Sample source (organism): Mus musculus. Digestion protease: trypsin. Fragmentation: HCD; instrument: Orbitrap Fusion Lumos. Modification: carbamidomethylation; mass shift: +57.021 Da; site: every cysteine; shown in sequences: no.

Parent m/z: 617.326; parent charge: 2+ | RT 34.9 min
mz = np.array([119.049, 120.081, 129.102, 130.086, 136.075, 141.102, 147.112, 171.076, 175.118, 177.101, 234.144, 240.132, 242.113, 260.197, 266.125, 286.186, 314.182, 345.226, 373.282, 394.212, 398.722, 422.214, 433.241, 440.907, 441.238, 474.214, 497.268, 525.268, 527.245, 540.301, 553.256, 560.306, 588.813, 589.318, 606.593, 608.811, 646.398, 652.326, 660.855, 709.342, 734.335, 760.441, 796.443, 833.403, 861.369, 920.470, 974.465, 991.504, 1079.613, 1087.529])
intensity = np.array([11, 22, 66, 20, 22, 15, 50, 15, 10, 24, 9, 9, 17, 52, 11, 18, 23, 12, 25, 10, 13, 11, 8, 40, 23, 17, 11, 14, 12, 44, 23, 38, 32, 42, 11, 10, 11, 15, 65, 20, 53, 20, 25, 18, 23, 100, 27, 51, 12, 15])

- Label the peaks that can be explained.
  920.470 (y_7), 129.102 (y_1-18), 260.197 (y_2), 991.504 (y_8), 147.112 (y_1), 974.465 (b_7), 373.282 (y_3), 314.182 (b_2), 861.369 (b_6), 760.441 (y_6), 130.086 (y_1-17), 286.186 (a_2), 474.214 (b_3), 1087.529 (b_8), 646.398 (y_5), 608.811 (precursor-17^2)

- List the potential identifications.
  K[+114.0429]ACNCLLLK 0.99

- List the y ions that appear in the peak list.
  y1, y2, y3, y5, y6, y7 and y8.

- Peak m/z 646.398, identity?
  For m/z 646.398, the assignment is y_5: the last 5 residues (CLLLK), charge 1+.

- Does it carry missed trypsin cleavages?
  No, none.